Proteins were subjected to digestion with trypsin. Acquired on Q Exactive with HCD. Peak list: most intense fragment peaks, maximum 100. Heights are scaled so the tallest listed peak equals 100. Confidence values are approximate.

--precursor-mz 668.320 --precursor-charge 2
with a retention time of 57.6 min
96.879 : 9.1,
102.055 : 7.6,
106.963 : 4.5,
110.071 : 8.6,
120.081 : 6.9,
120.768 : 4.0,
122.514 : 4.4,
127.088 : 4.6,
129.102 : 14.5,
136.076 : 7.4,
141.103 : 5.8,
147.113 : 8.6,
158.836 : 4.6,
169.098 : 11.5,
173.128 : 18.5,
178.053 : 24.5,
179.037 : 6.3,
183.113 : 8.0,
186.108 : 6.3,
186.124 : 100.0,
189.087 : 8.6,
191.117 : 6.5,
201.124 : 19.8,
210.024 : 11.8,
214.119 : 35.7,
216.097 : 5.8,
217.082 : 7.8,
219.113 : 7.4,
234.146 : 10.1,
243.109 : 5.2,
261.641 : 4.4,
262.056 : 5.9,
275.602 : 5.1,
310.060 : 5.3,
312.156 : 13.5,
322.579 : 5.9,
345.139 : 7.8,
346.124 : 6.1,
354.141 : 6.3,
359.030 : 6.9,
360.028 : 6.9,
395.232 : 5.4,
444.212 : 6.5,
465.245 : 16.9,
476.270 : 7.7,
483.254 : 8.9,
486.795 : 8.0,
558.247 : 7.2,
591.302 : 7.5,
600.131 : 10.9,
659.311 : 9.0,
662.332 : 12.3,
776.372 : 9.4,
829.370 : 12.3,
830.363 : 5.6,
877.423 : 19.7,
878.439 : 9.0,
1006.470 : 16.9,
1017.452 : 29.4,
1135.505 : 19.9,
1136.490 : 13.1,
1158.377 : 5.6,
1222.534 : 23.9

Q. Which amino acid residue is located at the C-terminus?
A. Residue: lysine (K).

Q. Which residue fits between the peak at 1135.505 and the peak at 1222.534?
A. They sit 87.029 apart, and that matches serine (S) (residue mass 87.032).

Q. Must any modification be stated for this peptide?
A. No, nothing to report.

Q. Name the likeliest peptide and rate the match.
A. ISEETNADIESK, very high, 99%

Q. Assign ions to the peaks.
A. 1222.53 y11, 1135.51 y10, 201.12 b2, 877.42 y8, 173.13 a2, 1006.47 y9, 129.10 y1-H2O, 312.16 b3-H2O, 662.33 y6, 234.15 y2, 776.37 y7, 659.31 p-H2O(2+), 147.11 y1, 183.11 b2-H2O, 345.14 ETN internal, 476.27 y4, 102.06 imm(E), 591.30 y5, 346.12 SEE internal